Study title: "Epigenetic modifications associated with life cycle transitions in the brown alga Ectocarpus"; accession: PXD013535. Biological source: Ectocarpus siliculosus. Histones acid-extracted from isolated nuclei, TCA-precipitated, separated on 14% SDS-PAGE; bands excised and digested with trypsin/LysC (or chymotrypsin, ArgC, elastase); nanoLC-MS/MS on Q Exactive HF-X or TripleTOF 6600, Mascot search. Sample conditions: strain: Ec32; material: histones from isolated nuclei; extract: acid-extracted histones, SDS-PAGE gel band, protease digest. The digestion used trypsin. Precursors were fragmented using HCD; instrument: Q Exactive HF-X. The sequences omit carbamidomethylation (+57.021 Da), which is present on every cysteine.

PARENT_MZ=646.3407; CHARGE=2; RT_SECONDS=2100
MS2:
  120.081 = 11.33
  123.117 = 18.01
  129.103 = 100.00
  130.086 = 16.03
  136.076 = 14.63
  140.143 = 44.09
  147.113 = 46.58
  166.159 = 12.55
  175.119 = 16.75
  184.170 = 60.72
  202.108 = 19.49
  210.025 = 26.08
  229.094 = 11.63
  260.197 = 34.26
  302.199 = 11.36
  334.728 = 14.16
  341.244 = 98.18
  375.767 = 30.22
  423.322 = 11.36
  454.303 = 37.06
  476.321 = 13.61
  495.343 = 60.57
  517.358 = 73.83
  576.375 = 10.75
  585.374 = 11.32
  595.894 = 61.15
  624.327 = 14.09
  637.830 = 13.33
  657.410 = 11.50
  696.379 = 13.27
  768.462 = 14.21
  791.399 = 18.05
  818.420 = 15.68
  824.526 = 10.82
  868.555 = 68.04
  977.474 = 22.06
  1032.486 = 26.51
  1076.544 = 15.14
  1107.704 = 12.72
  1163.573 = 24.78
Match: KSVGDLTSEDLK
Assignment confidence: 90%
Other possibilities: -
Modifications: none
Precursor error: +0.1 ppm
Intensity explained: 26%
Cleavages seen: 5 of 11
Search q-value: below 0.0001
From protein: Phosphoglycerate kinase (PGK, D8LEV5)
Location: 90-101
Precursor neutral mass: 1290.667 Da
Identified fragments: y1-H2O = 129.103 | y1-NH3 = 130.086 | y1 = 147.113 | y2 = 260.197 | p-NH3++ = 637.830 | y9 = 977.474 | b10 = 1032.486 | y10 = 1076.544 | y11 = 1163.573